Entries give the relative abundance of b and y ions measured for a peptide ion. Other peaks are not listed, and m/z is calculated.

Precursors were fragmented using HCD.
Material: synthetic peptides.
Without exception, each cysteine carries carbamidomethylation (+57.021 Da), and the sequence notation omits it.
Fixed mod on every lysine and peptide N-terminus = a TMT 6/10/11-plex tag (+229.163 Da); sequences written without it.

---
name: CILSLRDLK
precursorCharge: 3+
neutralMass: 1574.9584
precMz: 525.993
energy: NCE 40
mz: [376.276,380.748,390.201,437.290,480.806,486.797,489.360,503.285,537.348,544.310,593.890,600.852,604.387,616.369,703.401,760.488,816.485,960.604,1073.688,1087.613,1186.772,1200.697]
intensity: [94,7,94,7,10,17,97,100,15,47,21,5,78,68,82,2,13,5,3,2,2,2]
ann: ["y1","y4^2","b1","y5^2","y6^2","b6^2","y2","b2","y7^2","b7^2","y8^2","b8^2","y3","b3","b4","y4","b5","y6","y7","b7","y8","b8"]

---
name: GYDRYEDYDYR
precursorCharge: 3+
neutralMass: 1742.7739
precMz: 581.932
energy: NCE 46
mz: [175.119,287.192,338.182,361.195,450.255,453.209,507.248,564.762,565.282,616.273,703.807,731.299,860.342,1023.405,1179.506]
intensity: [47,10,100,6,11,3,5,16,32,6,2,3,3,2,1]
ann: ["y1","b1","y2","b4^2","b2","y3","b6^2","b7^2","b3","y4","b9^2","y5","y6","y7","y8"]

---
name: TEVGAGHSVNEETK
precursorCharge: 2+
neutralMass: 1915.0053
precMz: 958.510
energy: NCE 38
mz: [331.218,376.276,441.238,460.260,477.323,484.754,559.329,586.809,591.309,606.366,616.350,655.831,679.349,687.387,728.883,735.409,744.409,849.452,881.468,948.520,968.500,1035.552,1067.568,1172.611,1181.611,1229.632,1300.669,1310.654,1357.691,1439.696,1456.759]
intensity: [32,41,4,100,50,5,37,3,2,28,39,1,3,34,2,13,37,29,28,16,19,32,7,10,8,12,4,6,13,6,5]
ann: ["b1","y1","b7^2","b2","y2","b8^2","b3","y8^2","b10^2","y3","b4","b11^2","y11^2","b5","y12^2","y4","b6","y5","b7","y6","b8","y7","b9","y8","b10","y9","y10","b11","y11","b12","y12"]

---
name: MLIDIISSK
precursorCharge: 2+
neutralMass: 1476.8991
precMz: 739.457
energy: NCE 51
mz: [332.216,361.211,376.276,463.308,474.295,550.340,587.379,663.424,702.406,776.508,815.490]
intensity: [1,100,12,9,38,10,8,3,43,1,2]
ann: ["y4^2","b1","y1","y2","b2","y3","b3","y4","b4","y5","b5"]

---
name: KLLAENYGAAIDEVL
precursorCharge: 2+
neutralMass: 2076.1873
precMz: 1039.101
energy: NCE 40
mz: [132.102,231.170,587.428,645.895,674.405,700.512,709.924,745.443,813.596,859.498,884.633,1013.676,1127.719,1290.782,1347.804,1418.841]
intensity: [2,5,28,31,100,18,39,10,15,3,10,10,13,2,4,2]
ann: ["y1","y2","b1","b7^2","b8^2","b2","b9^2","b10^2","b3","b12^2","b4","b5","b6","b7","b8","b9"]

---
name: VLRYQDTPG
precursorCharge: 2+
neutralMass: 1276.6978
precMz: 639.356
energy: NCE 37
mz: [173.092,274.140,329.239,381.247,442.323,445.276,502.790,553.314,598.424,601.840,761.487,836.390,949.474,1004.573,1105.620]
intensity: [45,4,8,2,6,4,100,16,2,1,2,1,5,10,4]
ann: ["y2","y3","b1","b4^2","b2","b5^2","b6^2","b7^2","b3","b8^2","b4","y7","y8","b6","b7"]

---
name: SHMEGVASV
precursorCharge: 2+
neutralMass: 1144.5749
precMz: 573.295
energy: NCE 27
mz: [118.086,205.118,276.155,357.676,386.186,432.245,435.721,454.261,471.239,514.755,561.288,585.302,714.344,771.366,870.434,941.471]
intensity: [2,15,10,7,56,2,79,4,100,36,3,7,8,7,20,11]
ann: ["y1","y2","y3","b4^2","b5^2","y5","b6^2","b2","b7^2","b8^2","y6","b3","b4","b5","b6","b7"]

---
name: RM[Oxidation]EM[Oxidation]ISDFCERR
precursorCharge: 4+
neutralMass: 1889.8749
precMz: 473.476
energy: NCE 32
mz: [166.114,175.119,193.639,230.635,267.157,310.650,331.220,331.678,384.185,405.196,460.263,461.738,485.214,541.756,562.768,572.928,615.274,636.302,679.795]
intensity: [25,10,3,1,1,1,3,5,100,2,2,1,20,13,18,2,3,1,2]
ann: ["y2^2","y1","b1^2","y3^2","b2^2","y4^2","y2","b3^2","y5^2","b4^2","y3","b5^2","y7^2","y8^2","b7^2","b11^3","y9^2","b8^2","y10^2"]